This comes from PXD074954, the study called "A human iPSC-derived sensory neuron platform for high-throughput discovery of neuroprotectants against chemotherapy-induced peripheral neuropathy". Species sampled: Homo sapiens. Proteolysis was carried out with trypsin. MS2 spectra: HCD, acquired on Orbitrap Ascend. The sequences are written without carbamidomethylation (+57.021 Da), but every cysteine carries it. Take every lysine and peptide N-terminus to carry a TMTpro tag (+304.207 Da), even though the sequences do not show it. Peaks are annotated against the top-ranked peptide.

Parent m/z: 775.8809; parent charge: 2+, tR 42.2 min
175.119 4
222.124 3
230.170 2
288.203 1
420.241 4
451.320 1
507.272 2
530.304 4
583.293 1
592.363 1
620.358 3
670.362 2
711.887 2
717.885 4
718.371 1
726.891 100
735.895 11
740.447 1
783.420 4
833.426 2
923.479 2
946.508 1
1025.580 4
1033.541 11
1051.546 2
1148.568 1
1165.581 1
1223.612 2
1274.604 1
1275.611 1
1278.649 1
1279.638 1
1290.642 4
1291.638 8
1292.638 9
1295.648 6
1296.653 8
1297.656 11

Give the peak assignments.
| m/z | ion |
|---|---|
| 726.891 | prec-H3PO4++ |
| 1033.541 | y10-H3PO4 |
| 175.119 | y1 |
| 420.241 | b1 |
| 783.420 | b4 |
| 530.304 | y5 |
| 620.358 | b3 |
| 833.426 | y8-H3PO4 |
| 923.479 | b6-H3PO4 |
| 670.362 | y7-H3PO4 |
| 1051.546 | b8-H3PO4 |
| 507.272 | b2 |
| 1165.581 | b9-H3PO4 |
| 946.508 | y9-H3PO4 |
| 288.203 | y2 |
| 592.363 | a3 |

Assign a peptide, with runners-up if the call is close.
{"DSLYAS[Phospho]GANLR": 0.99}

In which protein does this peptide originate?
Adhesion G protein-coupled receptor L1 (ADGRL1, O94910), residues 1382 to 1392.

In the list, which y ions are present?
y1, y2 and y5.

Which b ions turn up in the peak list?
b1, b2, b3 and b4.